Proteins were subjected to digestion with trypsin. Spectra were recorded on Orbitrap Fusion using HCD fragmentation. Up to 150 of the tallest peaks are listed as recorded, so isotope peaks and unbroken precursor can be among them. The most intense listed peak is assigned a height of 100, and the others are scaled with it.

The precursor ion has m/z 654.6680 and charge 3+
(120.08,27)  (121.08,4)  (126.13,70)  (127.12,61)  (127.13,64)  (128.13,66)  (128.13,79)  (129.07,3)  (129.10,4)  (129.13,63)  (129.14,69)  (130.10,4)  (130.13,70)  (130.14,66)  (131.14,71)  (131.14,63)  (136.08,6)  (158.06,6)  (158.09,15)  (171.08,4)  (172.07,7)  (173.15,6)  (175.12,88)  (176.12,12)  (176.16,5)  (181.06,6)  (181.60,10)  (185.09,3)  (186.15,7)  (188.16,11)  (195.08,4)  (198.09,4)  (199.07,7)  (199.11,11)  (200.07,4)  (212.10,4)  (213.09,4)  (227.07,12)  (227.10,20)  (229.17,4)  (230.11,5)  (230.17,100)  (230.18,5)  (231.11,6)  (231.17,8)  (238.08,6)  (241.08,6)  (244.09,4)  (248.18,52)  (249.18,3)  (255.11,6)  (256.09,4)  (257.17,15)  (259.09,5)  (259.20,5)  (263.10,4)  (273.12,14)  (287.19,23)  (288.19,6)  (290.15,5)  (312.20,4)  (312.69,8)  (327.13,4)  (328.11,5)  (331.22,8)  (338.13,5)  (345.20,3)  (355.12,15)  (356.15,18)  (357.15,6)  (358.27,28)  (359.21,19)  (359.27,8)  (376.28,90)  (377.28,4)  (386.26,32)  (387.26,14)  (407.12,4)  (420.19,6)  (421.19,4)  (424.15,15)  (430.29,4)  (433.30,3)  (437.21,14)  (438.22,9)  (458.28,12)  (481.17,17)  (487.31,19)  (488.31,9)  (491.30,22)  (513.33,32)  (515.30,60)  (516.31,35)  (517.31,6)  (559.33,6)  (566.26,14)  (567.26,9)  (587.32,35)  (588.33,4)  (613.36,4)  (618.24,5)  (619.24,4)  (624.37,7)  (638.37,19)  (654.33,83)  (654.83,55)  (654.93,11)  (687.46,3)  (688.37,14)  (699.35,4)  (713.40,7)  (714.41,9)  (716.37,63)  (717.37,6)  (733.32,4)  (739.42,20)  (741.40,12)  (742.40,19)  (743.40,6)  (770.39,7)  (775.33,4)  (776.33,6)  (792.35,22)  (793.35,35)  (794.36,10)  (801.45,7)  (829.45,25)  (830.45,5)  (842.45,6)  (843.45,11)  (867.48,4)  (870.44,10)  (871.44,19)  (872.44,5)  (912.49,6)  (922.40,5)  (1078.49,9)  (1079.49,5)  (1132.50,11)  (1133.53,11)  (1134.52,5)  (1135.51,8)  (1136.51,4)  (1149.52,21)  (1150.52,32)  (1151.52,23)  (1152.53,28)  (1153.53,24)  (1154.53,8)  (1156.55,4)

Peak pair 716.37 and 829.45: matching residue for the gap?
Observed difference: 113.08. Matching residue: leucine or isoleucine (L/I). Residue mass: 113.08.

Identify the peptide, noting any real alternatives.
[+229.1629]-EVEELM[+15.9949]EDTQHK[+229.1629]
ID confidence: 99%
Not ruled out: none in contention

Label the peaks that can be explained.
tag ion 230.17, y1 376.28, reporter 128.13, reporter 131.14, reporter 130.13, reporter 126.13, reporter 129.14, reporter 128.13, reporter 130.14, reporter 127.13, b4 716.37, reporter 129.13, reporter 131.14, reporter 127.12, b3 587.32, y2 513.33, y1-H2O 358.27, b5 829.45, b1 359.21, y2^2+ 257.17, a4 688.37, b2 458.28, y1-H2O isotope 359.27, y3-NH3^2+ 312.69, a1 331.22, tag ion isotope 231.17, y3-NH3 624.37, a5 801.45, b4 isotope 717.37, b6-CH4SO 912.49, a3 559.33, b5 isotope 830.45, b8-CH4SO 1156.55, b3 isotope 588.33, a2 430.29, y1 isotope 377.28
Likely interfering peptide: [+229.1629]-GVEPEEFDR (2+, m/z 653.83): y1 175.12, y2 290.15, b2 386.26, y3 437.21, b3 515.30, y4 566.26, b5 741.40, y6 792.35, b6 870.44